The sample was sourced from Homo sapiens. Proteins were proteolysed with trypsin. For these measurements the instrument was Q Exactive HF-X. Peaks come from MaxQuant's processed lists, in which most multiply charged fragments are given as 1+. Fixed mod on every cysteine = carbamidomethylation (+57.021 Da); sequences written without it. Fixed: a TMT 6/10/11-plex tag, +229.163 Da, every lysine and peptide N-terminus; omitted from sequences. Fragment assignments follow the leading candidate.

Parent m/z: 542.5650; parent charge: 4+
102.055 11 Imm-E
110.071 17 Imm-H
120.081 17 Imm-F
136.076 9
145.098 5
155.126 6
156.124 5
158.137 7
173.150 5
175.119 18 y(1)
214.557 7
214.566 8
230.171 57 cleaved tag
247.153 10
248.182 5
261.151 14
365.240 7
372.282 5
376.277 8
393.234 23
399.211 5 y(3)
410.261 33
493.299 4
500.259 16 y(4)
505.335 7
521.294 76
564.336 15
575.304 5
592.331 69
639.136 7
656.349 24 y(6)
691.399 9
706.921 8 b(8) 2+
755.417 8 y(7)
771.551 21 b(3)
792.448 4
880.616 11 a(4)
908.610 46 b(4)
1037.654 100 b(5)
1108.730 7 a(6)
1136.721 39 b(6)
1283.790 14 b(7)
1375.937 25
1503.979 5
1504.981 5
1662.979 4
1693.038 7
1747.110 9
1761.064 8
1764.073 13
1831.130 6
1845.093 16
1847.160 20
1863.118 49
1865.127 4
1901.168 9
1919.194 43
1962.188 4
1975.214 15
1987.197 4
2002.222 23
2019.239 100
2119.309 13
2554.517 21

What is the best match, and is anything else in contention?
KAIHEVFEVGVTSHR
Chance of being right: 99%

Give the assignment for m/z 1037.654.
m/z 1037.654 is labelled b(5), which refers to the first 5 residues (KAIHE), charge 1+.

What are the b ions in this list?
b3, b4, b5, b6, b7 and b8.

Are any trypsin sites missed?
1 skipped, after K1.